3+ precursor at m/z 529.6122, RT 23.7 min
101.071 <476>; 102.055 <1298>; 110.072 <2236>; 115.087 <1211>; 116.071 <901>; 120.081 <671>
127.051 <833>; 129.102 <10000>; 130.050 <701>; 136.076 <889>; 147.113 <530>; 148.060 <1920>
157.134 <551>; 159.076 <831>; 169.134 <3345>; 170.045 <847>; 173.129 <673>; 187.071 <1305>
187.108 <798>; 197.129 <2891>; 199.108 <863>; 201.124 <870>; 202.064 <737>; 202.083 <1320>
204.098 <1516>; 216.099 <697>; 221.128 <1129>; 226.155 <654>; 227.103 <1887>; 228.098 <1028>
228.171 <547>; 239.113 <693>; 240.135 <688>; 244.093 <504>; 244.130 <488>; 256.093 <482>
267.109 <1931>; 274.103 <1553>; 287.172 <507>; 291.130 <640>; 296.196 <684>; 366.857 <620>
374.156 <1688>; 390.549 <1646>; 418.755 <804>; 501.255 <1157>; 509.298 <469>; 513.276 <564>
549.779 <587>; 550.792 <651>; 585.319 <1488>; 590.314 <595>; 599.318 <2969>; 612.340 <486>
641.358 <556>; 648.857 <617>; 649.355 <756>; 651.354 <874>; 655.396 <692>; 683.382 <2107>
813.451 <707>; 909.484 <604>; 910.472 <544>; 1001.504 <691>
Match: HEKYDKSLPVVSNA
Est. probability: 0.90
Close rivals: none
Modifications: none; Precursor error: +3.0 ppm; Backbone bonds with an ion: 6 of 13; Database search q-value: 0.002; Source protein: Glyceraldehyde-3-phosphate dehydrogenase (D7RF66); Residues: 135-148; Observed mass: 1585.815 Da; Residues the ladder does not order: H1-E2, K3-L8, N13-A14
Interpreted peaks: 102.055 imm E | 110.072 imm H | 136.076 imm Y | 187.071 y(2)-NH3 | 204.098 y(2) | 239.113 a(2) | 267.109 b(2) | 274.103 y(3)-NH3 | 291.130 y(3) | 296.196 internal PVV | 501.255 b(8)^2 | 549.779 b(9)^2 | 590.314 b(10)-H2O^2 | 599.318 b(10)^2 | 648.857 b(11)^2 | 649.355 b(11)^2 M+1 | 1001.504 b(8)

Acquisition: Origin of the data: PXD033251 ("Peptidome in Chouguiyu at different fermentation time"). The sample under study is from Siniperca chuatsi. Recorded for this sample: material: fermented fish (Chouguiyu); treatment: spontaneous fermentation; time: 8 days fermentation; extract: peptide extract (0.01 M HCl, ethanol deproteinised). Undigested sample; no protease applied. Acquisition details: instrument Q Exactive HF, fragmentation HCD.